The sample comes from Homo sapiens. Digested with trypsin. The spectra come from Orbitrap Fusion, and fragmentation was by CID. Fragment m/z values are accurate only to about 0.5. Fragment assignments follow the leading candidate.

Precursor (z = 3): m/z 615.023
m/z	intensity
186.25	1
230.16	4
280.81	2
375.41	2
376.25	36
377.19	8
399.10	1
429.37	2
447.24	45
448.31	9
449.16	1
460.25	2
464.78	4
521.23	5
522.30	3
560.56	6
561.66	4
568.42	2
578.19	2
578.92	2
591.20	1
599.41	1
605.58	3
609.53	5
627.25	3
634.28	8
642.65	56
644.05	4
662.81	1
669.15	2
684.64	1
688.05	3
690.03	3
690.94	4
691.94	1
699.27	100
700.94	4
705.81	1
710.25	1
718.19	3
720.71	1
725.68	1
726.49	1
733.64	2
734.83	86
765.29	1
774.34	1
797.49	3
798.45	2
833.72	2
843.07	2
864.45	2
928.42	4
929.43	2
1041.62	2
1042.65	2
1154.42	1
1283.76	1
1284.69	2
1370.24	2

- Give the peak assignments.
  376.25  y1 +K(+229.16)
447.24  y2 +A
634.28  b3 +(+229.16)-LYQ
797.49  b4 +Y
928.42  b5 +M
1041.62  b6 +L
521.23  b6(2+)
642.65  b9(2+) +NAG
699.27  b10(2+) +L
734.83  b11(2+) +A
690.03  b10-18(2+)
377.19  y1+i
448.31  y2+i
798.45  b4+i
929.43  b5+i

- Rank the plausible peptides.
  (+229.16)-LYQYMLNAGLAK(+229.16) - 0.99